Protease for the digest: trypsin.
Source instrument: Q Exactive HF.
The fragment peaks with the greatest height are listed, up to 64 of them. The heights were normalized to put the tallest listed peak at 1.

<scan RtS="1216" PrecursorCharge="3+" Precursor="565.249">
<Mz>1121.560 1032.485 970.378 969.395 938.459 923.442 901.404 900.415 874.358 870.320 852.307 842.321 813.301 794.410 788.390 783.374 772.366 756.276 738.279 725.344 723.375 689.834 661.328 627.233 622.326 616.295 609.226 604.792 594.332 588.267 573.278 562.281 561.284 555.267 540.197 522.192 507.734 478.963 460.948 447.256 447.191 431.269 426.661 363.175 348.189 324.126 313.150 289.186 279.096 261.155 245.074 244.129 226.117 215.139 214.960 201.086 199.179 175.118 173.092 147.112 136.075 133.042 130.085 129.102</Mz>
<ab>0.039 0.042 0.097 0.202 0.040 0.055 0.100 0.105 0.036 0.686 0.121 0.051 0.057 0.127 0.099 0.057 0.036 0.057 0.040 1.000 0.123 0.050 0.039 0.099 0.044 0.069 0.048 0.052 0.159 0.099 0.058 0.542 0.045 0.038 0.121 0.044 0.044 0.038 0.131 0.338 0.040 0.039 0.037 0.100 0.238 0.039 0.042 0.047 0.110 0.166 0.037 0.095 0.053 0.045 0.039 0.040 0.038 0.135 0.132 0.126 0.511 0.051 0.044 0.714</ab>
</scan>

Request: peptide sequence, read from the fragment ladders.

For the precursor at m/z 565.249 in charge state 3+, the neutral mass is 1692.725 Da.

Here is the y series, read from the C-terminus and starting from water plus a proton (19.018):
y1 147.112: +128.094 = K
y2 261.155: +114.043 = N
y3 348.189: +87.034 = S
y4 447.256: +99.067 = V
y5 562.281: +115.025 = D
y6 725.344: +163.063 = Y
y 938.459: +213.115 = perhaps G + R, or N + V (order unknown)
Delta (MH+ - last y): 755.27 = an unresolved gap

b series, N-terminal residue first, counted from a proton (1.007):
b 324.126: +323.119 = perhaps H + W (order unknown)
b 540.197: +216.071 = perhaps D + T, or E + S (order unknown)
b 627.233: +87.036 = S
b 756.276: +129.043 = E
b 813.301: +57.025 = G
b 870.320: +57.019 = G
b 969.395: +99.075 = V

Reading, N- to C-terminus: <323.119><216.071>SEGGVYDVSNK (unresolved stretches are given as masses).

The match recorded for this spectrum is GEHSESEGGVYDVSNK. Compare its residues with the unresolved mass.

323.119 = GEH (calculated 323.123)
216.071 = SE (calculated 216.075)
The whole peptide comes to 1692.723 Da, against 1692.725 measured.

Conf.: confident
Annotation:
y6: 725.344
y1-18: 129.102
b9: 870.320
y5: 562.281
immonium Y: 136.075
y4: 447.256
y3: 348.189
b10: 969.395
y2: 261.155
y1: 147.112
b5: 540.197
b9-18: 852.307
int YD: 279.096
y6(2+): 363.175
b6: 627.233
y2-17: 244.129
b7: 756.276
b8: 813.301
a9: 842.321
b6-18: 609.226
y1-17: 130.085
b5-18: 522.192
b7-18: 738.279
y9: 938.459
b3: 324.126
b9-18(2+): 426.661